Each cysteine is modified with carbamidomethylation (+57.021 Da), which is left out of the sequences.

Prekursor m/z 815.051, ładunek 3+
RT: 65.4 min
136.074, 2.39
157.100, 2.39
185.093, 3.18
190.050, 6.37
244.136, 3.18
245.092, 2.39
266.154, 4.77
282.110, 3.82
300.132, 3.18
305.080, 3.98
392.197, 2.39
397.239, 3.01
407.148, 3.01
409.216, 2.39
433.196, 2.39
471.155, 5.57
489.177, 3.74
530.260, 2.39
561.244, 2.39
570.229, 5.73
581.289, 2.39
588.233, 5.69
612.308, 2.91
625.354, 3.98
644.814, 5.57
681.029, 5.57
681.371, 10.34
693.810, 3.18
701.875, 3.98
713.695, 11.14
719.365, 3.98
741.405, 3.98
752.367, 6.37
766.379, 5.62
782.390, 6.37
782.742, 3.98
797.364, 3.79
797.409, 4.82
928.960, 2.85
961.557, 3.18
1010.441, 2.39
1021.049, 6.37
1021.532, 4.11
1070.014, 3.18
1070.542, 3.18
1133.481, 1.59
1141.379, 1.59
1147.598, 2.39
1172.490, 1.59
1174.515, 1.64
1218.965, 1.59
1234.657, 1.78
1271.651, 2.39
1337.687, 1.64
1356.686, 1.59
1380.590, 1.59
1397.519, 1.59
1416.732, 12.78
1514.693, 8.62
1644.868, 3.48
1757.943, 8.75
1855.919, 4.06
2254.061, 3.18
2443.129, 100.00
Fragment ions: 489.177: y3 +FS(+79.97)R; 245.092: y3(2+); 693.810: y11(2+); 1514.693: y12 +K; 1070.014: y18(2+); 2254.061: y19 +D; 190.050: b1 +(+42.01)-M(+15.99); 305.080: b2 +D; 588.233: b5 +PSV; 1855.919: b16; 244.136: y2-H3PO4; 644.814: y11-H3PO4(2+); 1416.732: y12-H3PO4; 766.379: y13-H3PO4(2+); 1644.868: y14-H3PO4; 1757.943: y15-H3PO4; 1021.049: y18-H3PO4(2+); 471.155: b4-H2O; 570.229: b5-H2O; 782.390: precursor-H3PO4(3+); 397.239: int. PSVL
What it could be:
- (+42.01)-M(+15.99)DPSVLLDKPNSTRENVFS(+79.97)R [low]
- (+42.01)-M(+15.99)DPSVLLDKPNS(+79.97)TRENVFSR [very low]
- (+42.01)-M(+15.99)DPSVLLDKPNST(+79.97)RENVFSR [very low]
Neutral mass: 2442.131 Da

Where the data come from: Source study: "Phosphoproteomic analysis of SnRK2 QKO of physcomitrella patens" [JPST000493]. Sample details: organism: Physcomitrella patens. Protease used: trypsin. Measured on TripleTOF 5600.